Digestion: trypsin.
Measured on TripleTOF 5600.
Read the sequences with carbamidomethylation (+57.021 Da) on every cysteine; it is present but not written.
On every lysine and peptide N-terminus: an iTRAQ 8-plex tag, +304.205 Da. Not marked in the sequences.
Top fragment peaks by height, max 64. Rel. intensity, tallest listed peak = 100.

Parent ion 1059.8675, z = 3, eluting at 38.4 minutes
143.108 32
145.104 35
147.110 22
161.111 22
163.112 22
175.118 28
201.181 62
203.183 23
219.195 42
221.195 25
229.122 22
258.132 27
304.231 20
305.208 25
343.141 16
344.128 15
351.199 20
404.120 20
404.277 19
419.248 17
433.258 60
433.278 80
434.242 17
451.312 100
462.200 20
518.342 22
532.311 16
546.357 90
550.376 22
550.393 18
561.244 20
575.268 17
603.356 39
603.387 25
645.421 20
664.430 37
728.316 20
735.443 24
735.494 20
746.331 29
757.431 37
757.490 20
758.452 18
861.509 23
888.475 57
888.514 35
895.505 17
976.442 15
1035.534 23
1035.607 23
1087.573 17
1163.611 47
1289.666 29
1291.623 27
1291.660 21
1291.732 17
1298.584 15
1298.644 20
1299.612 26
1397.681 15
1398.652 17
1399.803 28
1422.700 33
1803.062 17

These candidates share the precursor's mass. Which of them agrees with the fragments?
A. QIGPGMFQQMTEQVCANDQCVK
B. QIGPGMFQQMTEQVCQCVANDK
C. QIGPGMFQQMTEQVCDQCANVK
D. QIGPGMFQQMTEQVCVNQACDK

(C)

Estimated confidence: 99%
Peak annotations: 343.141 GPGM internal, 433.278 b1, 451.312 y1, 546.357 b2, 550.393 y2, 603.387 b3, 664.430 y3, 888.475 b6, 895.505 y5, 1163.611 b8, 1291.660 b9, 1397.681 y9, 1422.700 b10